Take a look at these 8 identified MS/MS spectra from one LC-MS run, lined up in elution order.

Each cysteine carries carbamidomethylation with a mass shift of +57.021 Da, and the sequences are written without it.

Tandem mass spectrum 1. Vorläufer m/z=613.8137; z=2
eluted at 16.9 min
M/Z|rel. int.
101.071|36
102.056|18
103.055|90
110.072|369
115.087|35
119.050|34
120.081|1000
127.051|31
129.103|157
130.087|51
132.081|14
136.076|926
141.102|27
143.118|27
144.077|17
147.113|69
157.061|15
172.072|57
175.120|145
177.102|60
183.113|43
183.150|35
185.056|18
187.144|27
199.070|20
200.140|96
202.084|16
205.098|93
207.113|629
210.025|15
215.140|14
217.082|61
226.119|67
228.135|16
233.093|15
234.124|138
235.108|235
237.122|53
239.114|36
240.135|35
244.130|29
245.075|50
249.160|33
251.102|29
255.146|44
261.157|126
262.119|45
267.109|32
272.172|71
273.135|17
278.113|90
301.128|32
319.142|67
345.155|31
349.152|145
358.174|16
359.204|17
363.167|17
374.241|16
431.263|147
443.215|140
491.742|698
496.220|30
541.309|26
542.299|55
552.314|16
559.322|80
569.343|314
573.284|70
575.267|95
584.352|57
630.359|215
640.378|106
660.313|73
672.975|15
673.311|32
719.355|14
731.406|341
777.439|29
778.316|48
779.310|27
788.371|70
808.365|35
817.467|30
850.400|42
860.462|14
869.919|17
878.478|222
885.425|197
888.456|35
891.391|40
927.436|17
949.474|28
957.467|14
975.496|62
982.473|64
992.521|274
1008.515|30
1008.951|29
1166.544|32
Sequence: AYNFTAQGLNK
How sure: very strong, 99%
Elemental formula: C55H83N15O17
Precursor neutral mass: 1225.613 Da
Residues whose order the peaks leave open: A1-Y2
Labelled peaks: imm(Q) = 101.071 | imm(F) = 120.081 | y1-H2O = 129.103 | y1-NH3 = 130.087 | imm(Y) = 136.076 | y1 = 147.113 | int LN-CO = 200.140 | a2 = 207.113 | int LN = 228.135 | int NF-CO = 234.124 | b2 = 235.108 | y2-NH3 = 244.130 | y2 = 261.157 | int NF = 262.119 | int YN = 278.113 | int NFT-H2O = 345.155 | b3 = 349.152 | int TAQG = 358.174 | int NFT = 363.167 | y3 = 374.241 | y4 = 431.263 | b4 = 496.220 | y5-NH3 = 542.299 | y5 = 559.322 | y6 = 630.359 | y7 = 731.406 | y8-H2O = 860.462 | y8 = 878.478 | y9-NH3 = 975.496 | y9 = 992.521
Further peaks fit a co-eluting peptide: FGNIYDYHYEHETHAPLSPR, charge 4, m/z 612.29; its peaks: y1 = 175.120 | b2 = 205.098 | y2 = 272.172 | b3 = 319.142 | y3 = 359.204 | y5 = 569.343 | y6 = 640.378 | y7 = 777.439

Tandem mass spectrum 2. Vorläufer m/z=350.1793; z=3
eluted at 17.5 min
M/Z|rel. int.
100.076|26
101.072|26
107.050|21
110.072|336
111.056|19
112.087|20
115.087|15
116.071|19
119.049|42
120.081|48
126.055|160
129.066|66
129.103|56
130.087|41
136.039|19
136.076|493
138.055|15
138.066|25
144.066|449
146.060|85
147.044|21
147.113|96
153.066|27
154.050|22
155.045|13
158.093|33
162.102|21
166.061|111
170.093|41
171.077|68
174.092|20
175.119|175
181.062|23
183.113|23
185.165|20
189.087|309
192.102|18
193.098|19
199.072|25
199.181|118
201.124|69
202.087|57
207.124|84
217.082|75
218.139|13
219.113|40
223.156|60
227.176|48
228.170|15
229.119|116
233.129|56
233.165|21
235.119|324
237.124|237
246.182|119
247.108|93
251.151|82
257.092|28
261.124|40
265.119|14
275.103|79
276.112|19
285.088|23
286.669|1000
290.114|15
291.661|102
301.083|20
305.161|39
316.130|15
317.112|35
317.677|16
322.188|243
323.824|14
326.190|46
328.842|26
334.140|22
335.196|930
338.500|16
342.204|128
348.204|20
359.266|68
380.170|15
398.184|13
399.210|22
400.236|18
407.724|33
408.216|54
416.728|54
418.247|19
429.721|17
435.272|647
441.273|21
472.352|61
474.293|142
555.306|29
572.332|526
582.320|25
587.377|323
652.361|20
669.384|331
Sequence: DTYPHLFR
How sure: very strong, 99%
Elemental formula: C49H69N13O13
Precursor neutral mass: 1047.516 Da
Residues whose order the peaks leave open: D1-T2
Labelled peaks: imm(H) = 110.072 | imm(R-NH3) = 112.087 | imm(F) = 120.081 | imm(Y) = 136.076 | y1-NH3 = 158.093 | y1 = 175.119 | a2 = 189.087 | b2-H2O = 199.072 | int PH-CO = 207.124 | b2 = 217.082 | y3(2+) = 218.139 | int HL-CO = 223.156 | int YP-CO = 233.129 | int PH = 235.119 | int TY-CO = 237.124 | int TY-H2O = 247.108 | int HL = 251.151 | int YP = 261.124 | int TY = 265.119 | y4(2+) = 286.669 | y2-NH3 = 305.161 | y2 = 322.188 | y5(2+) = 335.196 | int PHL = 348.204 | int YPH = 398.184 | y6-NH3(2+) = 408.216 | y6(2+) = 416.728 | y3-NH3 = 418.247 | y3 = 435.272 | y4-NH3 = 555.306 | y4 = 572.332 | y5-NH3 = 652.361 | y5 = 669.384

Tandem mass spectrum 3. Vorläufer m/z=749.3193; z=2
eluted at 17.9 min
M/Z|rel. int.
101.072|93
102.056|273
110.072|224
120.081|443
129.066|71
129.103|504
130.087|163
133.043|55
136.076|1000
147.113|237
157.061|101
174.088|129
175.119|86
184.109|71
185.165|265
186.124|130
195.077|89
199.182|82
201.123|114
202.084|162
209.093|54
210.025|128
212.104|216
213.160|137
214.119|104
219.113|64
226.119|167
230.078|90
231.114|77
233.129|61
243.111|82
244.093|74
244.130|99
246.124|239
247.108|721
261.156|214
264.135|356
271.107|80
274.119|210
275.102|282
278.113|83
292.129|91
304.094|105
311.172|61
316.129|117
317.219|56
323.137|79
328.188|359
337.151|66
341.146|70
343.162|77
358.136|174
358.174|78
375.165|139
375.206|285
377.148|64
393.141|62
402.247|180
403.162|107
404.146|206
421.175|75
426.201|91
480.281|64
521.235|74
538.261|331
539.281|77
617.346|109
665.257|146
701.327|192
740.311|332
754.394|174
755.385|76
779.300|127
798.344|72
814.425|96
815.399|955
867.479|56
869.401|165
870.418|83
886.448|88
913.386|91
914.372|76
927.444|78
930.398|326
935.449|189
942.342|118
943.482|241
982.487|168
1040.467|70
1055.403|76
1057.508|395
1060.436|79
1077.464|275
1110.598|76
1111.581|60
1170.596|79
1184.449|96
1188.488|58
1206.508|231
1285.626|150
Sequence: QYEFDNYYNNK
How sure: very strong, 99%
Elemental formula: C68H88N16O23
Precursor neutral mass: 1496.624 Da
Residues whose order the peaks leave open: Q1-Y2, D5-N6, Y8-N9
Labelled peaks: a1 = 101.072 | imm(E) = 102.056 | imm(F) = 120.081 | y1-H2O = 129.103 | y1-NH3 = 130.087 | imm(Y) = 136.076 | y1 = 147.113 | y2-NH3 = 244.130 | y2 = 261.156 | a2 = 264.135 | b2-H2O = 274.119 | b2-NH3 = 275.102 | b2 = 292.129 | y3-NH3 = 358.174 | int FDN = 377.148 | int DNY = 393.141 | b3-H2O = 403.162 | b3-NH3 = 404.146 | b3 = 421.175 | y4-NH3 = 521.235 | y4 = 538.261 | b5-H2O = 665.257 | y5 = 701.327 | precursor-H2O(2+) = 740.311 | b6-H2O = 779.300 | y6-NH3 = 798.344 | y7 = 930.398 | y8-NH3 = 1060.436 | y8 = 1077.464 | y9-H2O = 1188.488 | y9 = 1206.508

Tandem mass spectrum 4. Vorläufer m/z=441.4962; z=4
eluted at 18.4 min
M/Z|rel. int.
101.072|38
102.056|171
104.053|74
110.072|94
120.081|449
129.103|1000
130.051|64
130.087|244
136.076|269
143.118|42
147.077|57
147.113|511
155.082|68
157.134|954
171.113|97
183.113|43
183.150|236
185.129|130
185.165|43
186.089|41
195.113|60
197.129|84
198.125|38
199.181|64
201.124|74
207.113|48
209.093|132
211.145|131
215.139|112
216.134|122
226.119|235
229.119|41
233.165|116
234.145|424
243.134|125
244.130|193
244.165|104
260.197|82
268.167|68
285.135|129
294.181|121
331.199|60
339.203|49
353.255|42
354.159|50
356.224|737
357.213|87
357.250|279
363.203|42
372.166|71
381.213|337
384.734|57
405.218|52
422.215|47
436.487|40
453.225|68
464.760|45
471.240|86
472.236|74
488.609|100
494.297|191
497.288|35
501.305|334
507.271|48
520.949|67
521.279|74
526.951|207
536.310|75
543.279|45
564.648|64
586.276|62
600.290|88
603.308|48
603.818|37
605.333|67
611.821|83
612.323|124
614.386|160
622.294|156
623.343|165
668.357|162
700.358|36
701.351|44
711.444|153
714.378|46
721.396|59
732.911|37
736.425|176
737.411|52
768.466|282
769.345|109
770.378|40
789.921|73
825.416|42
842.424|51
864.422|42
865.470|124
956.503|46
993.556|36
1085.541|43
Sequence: AIDKINDKEIEIFSK
How sure: very strong, 99%
Elemental formula: C79H131N19O26
Precursor neutral mass: 1761.956 Da
Residues whose order the peaks leave open: N6-D7
Labelled peaks: imm(E) = 102.056 | imm(F) = 120.081 | y1-H2O = 129.103 | y1-NH3 = 130.087 | y1 = 147.113 | a2 = 157.134 | b2 = 185.129 | y2-H2O = 216.134 | y2 = 234.145 | int IDK = 357.213 | y3-H2O = 363.203 | y3 = 381.213 | y12(3+) = 488.609 | y4 = 494.297 | y8(2+) = 497.288 | y13(3+) = 526.951 | y14(3+) = 564.648 | y10-NH3(2+) = 603.308 | y5-H2O = 605.333 | y10(2+) = 611.821 | y10(2+) M+1 = 612.323 | y5 = 623.343 | y11(2+) = 668.357 | y6 = 736.425 | y13(2+) = 789.921 | y7 = 865.470 | y8 = 993.556

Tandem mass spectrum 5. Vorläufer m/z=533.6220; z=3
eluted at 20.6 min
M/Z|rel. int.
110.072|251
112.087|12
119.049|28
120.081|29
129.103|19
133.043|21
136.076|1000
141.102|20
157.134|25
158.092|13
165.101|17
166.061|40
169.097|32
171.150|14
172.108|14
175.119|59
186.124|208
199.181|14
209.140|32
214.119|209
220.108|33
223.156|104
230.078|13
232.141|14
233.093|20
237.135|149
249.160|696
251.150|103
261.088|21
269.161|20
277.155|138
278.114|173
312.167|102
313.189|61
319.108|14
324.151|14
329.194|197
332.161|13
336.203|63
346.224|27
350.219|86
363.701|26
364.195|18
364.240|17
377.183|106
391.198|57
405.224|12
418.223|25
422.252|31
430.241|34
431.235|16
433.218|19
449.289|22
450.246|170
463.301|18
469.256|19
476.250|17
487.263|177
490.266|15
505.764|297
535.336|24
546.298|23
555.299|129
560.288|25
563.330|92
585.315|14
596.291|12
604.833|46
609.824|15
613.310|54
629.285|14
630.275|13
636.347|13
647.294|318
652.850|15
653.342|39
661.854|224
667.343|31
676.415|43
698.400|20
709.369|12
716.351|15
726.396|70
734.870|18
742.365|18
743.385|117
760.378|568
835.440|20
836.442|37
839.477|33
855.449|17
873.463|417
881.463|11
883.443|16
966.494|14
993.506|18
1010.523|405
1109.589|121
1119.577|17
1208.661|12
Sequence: LYNVVHILCGTPGR
How sure: very strong, 99%
Elemental formula: C71H115N21O19S
Precursor neutral mass: 1597.844 Da
Residues whose order the peaks leave open: none
Labelled peaks: imm(H) = 110.072 | imm(R-NH3) = 112.087 | imm(C(cam)) = 133.043 | imm(Y) = 136.076 | y1-NH3 = 158.092 | y3(2+) = 165.101 | y1 = 175.119 | int NV-CO = 186.124 | int VH-CO = 209.140 | int NV = 214.119 | int HI-CO = 223.156 | y2 = 232.141 | int VH = 237.135 | a2 = 249.160 | int HI = 251.150 | b2 = 277.155 | int YN = 278.114 | y3-NH3 = 312.167 | int NVV = 313.189 | int CGT = 319.108 | y6(2+) = 324.151 | y3 = 329.194 | int VVH = 336.203 | int VHI = 350.219 | b6(2+) = 363.701 | int YNV = 377.183 | b3 = 391.198 | y4 = 430.241 | int VVHI = 449.289 | int NVVH = 450.246 | int VHIL = 463.301 | y5-H2O = 469.256 | int YNVV = 476.250 | y5 = 487.263 | b4 = 490.266 | y9(2+) = 505.764 | y10-H2O(2+) = 546.298 | y10(2+) = 555.299 | b10(2+) = 585.315 | y11(2+) = 604.833 | y6-H2O = 629.285 | y6 = 647.294 | y12-H2O(2+) = 652.850 | y12-NH3(2+) = 653.342 | y12(2+) = 661.854 | a6 = 698.400 | b6-NH3 = 709.369 | b6 = 726.396 | y13-NH3(2+) = 734.870 | y7-H2O = 742.365 | y13(2+) = 743.385 | y7 = 760.378 | b7 = 839.477 | y8-H2O = 855.449 | y8 = 873.463 | y9 = 1010.523 | y10 = 1109.589 | y11 = 1208.661

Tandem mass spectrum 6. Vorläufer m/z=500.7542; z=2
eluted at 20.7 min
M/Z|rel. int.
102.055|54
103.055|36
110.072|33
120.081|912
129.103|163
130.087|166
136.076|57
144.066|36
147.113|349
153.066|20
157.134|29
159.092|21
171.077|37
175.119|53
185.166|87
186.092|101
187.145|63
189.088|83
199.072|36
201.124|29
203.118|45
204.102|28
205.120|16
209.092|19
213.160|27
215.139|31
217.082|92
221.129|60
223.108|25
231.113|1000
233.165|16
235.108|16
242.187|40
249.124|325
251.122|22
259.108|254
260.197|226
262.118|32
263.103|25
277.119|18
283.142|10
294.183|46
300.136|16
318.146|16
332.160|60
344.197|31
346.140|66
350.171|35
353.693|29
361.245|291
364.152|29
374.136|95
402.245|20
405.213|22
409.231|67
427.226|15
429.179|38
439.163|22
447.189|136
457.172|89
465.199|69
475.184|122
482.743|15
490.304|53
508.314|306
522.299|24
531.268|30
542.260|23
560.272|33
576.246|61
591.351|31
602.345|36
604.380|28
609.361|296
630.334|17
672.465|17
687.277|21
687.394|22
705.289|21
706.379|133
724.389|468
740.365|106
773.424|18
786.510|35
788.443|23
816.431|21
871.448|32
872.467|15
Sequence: EFDTFTLK
How sure: very strong, 99%
Elemental formula: C47H69N9O15
Precursor neutral mass: 999.494 Da
Residues whose order the peaks leave open: E1-F2
Labelled peaks: a1 = 102.055 | imm(F) = 120.081 | y1-H2O = 129.103 | y1-NH3 = 130.087 | y1 = 147.113 | int TL-CO = 187.145 | int DT-CO = 189.088 | int DT-H2O = 199.072 | int TL = 215.139 | int DT = 217.082 | int FD-CO = 235.108 | y2-H2O = 242.187 | a2 = 249.124 | b2-H2O = 259.108 | y2 = 260.197 | int FD = 263.103 | b2 = 277.119 | int TFT-H2O = 332.160 | int TFT = 350.171 | y6-H2O(2+) = 353.693 | y3 = 361.245 | a3 = 364.152 | b3-H2O = 374.136 | y7-H2O(2+) = 427.226 | int DTFT = 465.199 | b4-H2O = 475.184 | y4-H2O = 490.304 | y4 = 508.314 | y5-H2O = 591.351 | y5 = 609.361 | y6-H2O = 706.379 | y6 = 724.389

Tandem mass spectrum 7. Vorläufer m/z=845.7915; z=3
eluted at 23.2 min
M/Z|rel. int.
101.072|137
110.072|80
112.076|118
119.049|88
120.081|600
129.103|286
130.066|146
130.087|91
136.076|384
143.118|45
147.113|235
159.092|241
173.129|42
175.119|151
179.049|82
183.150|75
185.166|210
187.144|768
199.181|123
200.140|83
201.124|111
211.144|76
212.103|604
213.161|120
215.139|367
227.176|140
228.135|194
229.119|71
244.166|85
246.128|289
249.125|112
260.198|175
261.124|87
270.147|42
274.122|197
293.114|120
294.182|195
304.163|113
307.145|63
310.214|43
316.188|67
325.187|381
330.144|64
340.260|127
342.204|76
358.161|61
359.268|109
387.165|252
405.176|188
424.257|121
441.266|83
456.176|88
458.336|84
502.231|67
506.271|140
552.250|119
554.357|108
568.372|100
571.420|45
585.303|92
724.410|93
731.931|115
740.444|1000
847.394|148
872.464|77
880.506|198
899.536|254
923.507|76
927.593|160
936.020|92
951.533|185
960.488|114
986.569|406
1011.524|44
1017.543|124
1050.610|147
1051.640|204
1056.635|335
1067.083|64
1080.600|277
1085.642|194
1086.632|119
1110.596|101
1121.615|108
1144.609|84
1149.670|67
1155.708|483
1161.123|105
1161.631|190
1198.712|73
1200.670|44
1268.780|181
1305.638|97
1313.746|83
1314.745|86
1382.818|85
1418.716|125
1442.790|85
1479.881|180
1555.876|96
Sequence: TLTSVYDSILEDIVSPSEIIGKR
How sure: very strong, 99%
Elemental formula: C112H187N27O39
Precursor neutral mass: 2534.353 Da
Residues whose order the peaks leave open: T1-L2, D7-I9, P16-K22
Labelled peaks: imm(Y) = 136.076 | y1 = 175.119 | a2 = 187.144 | b2 = 215.139 | b3 = 316.188 | int LED = 358.161 | y8-H2O(2+) = 441.266 | y8 = 899.536 | y17(2+) = 936.020 | y9 = 986.569 | y18(2+) = 1017.543 | y19(2+) = 1067.083 | y10 = 1085.642 | y20(2+) = 1110.596 | y21(2+) = 1161.123 | y21(2+) M+1 = 1161.631 | y11 = 1198.712 | y12 = 1313.746 | y12 M+1 = 1314.745 | y13 = 1442.790 | y14 = 1555.876

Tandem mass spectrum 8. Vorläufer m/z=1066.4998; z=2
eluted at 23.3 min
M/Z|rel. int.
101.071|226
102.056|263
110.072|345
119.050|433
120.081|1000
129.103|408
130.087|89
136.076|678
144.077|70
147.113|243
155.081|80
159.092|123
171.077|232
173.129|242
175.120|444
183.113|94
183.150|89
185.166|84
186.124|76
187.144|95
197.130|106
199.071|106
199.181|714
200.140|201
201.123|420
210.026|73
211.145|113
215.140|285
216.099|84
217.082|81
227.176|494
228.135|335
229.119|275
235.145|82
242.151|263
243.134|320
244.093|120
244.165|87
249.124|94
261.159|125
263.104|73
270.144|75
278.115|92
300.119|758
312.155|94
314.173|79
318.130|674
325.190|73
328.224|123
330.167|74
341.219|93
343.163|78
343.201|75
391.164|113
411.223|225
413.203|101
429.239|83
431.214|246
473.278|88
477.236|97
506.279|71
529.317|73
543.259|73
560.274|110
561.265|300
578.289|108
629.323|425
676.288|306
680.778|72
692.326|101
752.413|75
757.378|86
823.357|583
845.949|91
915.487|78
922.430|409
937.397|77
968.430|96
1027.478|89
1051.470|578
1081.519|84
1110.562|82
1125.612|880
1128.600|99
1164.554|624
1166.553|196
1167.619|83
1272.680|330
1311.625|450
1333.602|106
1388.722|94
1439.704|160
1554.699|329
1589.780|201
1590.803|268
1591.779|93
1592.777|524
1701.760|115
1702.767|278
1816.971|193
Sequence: TSELFDQFLEVFDEQER
How sure: very strong, 99%
Elemental formula: C95H138N22O34
Precursor neutral mass: 2130.985 Da
Residues whose order the peaks leave open: T1-E3, E14-E16
Labelled peaks: imm(Q) = 101.071 | imm(E) = 102.056 | imm(F) = 120.081 | b2-H2O = 171.077 | y1 = 175.120 | b3-H2O = 300.119 | int SEL-H2O = 312.155 | b3 = 318.130 | int SEL = 330.167 | int FDQ = 391.164 | b4-H2O = 413.203 | b4 = 431.214 | int SELF = 477.236 | y4-H2O = 543.259 | b5-H2O = 560.274 | y4 = 561.265 | b5 = 578.289 | y5 = 676.288 | y6 = 823.357 | y7 = 922.430 | b8 = 968.430 | y8 = 1051.470 | b9 = 1081.519 | y9 = 1164.554 | y10 = 1311.625 | y11 = 1439.704 | y12 = 1554.699 | y13 = 1701.760

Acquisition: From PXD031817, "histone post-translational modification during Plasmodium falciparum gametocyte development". Sample: Plasmodium falciparum 3D7. Saponin-released gametocytes lysed in Triton buffer; histones acid-extracted (0.25 M HCl), TCA-precipitated, separated by SDS-PAGE, three gel slices digested with trypsin, chymotrypsin or elastase; NanoAcquity nanoLC coupled to Q Exactive Plus Orbitrap MS/MS. Sample conditions: strain: 3D7; material: gametocytes; extract: acid-extracted histones, in-gel digest. The peptides result from digestion with trypsin. Analysis was carried out on Q Exactive Plus.